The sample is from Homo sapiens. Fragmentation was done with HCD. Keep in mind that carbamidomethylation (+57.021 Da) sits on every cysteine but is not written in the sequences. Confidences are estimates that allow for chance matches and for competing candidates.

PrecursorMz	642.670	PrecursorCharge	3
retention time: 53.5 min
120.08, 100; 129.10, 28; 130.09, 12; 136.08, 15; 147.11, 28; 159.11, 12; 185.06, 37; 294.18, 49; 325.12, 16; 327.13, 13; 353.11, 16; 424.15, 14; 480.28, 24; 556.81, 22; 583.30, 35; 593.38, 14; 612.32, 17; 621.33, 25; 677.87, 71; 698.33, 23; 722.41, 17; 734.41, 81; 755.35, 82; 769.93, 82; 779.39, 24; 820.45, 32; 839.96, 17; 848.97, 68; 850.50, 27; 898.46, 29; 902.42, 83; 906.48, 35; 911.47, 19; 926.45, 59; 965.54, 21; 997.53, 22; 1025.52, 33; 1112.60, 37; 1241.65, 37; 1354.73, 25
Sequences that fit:
- NN(deam)GTALLEFDKELSVFK | 98%
Chemical formula: C87H136N20O29 | Share of listed intensity explained: 59% | Organism: Homo sapiens | Precursor neutral mass: 1924.988 Da | Stretches of unproven order: D10-K11, E12-L13, S14-V15
Labelled peaks: y1 at 147.11, y2 at 294.18, y4 at 480.28, y6 at 722.41, y8 at 965.54, y9 at 1112.60, y9^2 at 556.81, y10 at 1241.65, y10^2 at 621.33, y11 at 1354.73, y11^2 at 677.87, y12^2 at 734.41, y13^2 at 769.93, y14^2 at 820.45, y15^2 at 848.97, y16^2 at 906.48, y1-H2O at 129.10, y1-NH3 at 130.09, y10-H2O^2 at 612.32, y15-H2O^2 at 839.96, imm(F) at 120.08